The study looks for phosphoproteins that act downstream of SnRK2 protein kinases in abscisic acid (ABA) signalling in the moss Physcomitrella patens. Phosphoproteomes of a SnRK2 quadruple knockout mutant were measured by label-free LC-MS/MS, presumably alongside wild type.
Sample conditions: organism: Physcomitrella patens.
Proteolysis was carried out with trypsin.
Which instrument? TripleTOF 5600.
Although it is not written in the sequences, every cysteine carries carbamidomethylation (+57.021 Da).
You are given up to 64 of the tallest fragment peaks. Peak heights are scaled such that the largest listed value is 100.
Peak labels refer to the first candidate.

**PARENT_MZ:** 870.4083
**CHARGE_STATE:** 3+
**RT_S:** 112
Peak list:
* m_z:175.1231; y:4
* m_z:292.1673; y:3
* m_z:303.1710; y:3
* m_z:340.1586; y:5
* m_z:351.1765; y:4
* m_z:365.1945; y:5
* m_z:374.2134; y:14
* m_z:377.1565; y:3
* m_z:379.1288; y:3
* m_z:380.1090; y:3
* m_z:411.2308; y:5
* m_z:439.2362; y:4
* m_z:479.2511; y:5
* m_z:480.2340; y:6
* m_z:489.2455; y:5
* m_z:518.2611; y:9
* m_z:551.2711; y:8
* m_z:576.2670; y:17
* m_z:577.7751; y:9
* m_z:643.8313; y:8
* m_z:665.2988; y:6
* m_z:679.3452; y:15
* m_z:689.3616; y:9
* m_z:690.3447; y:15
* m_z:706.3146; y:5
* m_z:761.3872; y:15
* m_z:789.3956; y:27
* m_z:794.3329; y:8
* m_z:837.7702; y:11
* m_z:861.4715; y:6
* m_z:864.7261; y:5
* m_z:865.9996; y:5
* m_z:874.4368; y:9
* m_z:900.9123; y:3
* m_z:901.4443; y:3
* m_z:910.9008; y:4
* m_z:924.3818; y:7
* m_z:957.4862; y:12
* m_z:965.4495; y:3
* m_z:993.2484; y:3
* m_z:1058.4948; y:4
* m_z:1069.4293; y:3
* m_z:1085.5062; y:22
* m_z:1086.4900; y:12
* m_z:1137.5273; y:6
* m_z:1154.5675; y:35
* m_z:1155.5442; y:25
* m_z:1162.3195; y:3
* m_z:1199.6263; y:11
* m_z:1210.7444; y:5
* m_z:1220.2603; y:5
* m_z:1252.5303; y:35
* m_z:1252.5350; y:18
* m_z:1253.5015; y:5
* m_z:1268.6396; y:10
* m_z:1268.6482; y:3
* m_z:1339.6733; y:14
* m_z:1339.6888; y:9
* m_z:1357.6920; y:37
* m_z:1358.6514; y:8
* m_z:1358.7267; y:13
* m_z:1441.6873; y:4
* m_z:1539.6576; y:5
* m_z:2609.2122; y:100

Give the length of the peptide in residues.
Peptide length = 24 residues.

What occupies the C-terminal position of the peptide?
R, that is, arginine.

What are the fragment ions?
2609.21	p
1357.69	b13
1154.57	y11-H3PO4
1252.53	y11
789.40	b7
576.27	y5
679.35	b13(2+)
690.34	b6
374.21	y3
1339.67	b13-H2O
957.49	b9
1199.63	b11
1268.64	b12-H2O
874.44	y8
577.78	y11-H3PO4(2+)
689.36	y6
643.83	b12(2+)
340.16	b3
479.25	b9(2+)
489.25	y4
864.73	p-NH3(3+)
1539.66	y14
439.24	b4
351.18	internal-HVN
910.90	y17(2+)
1441.69	y14-H3PO4

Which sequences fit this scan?
TTHVNHVPALESAPS[Phospho]NGQLSDAQR
Confidence: 99%

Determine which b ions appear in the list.
b3, b4, b6, b7, b9, b11, b12 and b13.

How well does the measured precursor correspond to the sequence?
Theory gives m/z 870.4083; the error is then 0.0 ppm.

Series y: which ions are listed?
y3, y4, y5, y6, y8, y11, y14 and y17.

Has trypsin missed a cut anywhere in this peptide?
No.